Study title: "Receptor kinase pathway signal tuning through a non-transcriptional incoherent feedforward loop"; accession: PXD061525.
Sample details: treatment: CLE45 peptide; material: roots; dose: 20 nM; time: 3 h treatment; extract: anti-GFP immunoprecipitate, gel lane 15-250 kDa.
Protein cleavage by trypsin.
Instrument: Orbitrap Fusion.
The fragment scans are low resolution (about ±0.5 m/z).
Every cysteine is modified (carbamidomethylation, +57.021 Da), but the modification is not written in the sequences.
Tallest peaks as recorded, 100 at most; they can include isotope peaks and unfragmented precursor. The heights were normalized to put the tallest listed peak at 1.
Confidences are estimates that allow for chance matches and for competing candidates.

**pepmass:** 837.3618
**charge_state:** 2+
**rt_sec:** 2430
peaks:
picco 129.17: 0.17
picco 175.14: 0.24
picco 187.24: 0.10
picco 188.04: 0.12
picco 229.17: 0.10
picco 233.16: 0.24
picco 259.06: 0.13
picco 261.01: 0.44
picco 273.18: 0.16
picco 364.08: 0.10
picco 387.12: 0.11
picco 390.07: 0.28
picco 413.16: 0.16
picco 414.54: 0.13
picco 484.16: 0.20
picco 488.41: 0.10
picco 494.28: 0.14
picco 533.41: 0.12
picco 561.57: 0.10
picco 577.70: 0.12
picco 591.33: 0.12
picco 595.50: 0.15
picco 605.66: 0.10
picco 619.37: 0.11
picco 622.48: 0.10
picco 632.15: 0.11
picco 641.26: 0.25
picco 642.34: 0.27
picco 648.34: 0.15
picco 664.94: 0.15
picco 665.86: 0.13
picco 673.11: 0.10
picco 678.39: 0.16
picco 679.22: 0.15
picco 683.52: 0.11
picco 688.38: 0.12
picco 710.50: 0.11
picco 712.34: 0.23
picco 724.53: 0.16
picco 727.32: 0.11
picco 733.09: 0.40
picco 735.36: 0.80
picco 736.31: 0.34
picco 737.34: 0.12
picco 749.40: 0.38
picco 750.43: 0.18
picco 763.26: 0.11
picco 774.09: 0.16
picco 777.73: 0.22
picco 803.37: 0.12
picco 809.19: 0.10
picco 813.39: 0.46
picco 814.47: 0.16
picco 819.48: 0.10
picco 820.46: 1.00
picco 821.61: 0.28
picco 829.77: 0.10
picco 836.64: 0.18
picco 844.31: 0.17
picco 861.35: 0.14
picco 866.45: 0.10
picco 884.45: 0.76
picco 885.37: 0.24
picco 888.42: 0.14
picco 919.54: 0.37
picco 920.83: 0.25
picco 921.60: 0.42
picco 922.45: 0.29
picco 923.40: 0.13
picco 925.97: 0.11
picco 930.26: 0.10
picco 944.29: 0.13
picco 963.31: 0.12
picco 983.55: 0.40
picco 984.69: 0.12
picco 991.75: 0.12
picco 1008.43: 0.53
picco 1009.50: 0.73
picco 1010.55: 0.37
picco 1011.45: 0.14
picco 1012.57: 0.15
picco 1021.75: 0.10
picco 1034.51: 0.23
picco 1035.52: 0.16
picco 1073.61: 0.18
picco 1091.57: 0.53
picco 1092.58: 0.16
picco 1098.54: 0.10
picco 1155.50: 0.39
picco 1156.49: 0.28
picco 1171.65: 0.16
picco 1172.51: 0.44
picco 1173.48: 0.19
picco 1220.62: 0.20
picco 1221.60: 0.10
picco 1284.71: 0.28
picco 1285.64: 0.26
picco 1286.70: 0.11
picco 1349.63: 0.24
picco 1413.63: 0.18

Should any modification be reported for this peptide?
Yes, namely oxidation on M13.

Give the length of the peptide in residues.
Peptide length = 15 residues.

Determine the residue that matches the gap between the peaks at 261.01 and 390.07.
The interval measures 129.06 and matches glutamate (E), residue mass 129.04.

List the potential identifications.
MEEEGDVATAFTM[+15.9949]AR
Estimated confidence: very strong

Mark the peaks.
175.14 y(1), 233.16 a(2), 261.01 b(2), 390.07 b(3), 494.28 y(4), 641.26 y(5), 673.11 b(6)-H2O, 712.34 y(6), 813.39 y(7), 814.47 y(7) isotope, 861.35 b(8), 866.45 y(8)-H2O, 884.45 y(8), 885.37 y(8) isotope, 944.29 b(9)-H2O, 983.55 y(9), 984.69 y(9) isotope, 1098.54 y(10), 1155.50 y(11), 1156.49 y(11) isotope, 1284.71 y(12), 1285.64 y(12) isotope, 1413.63 y(13)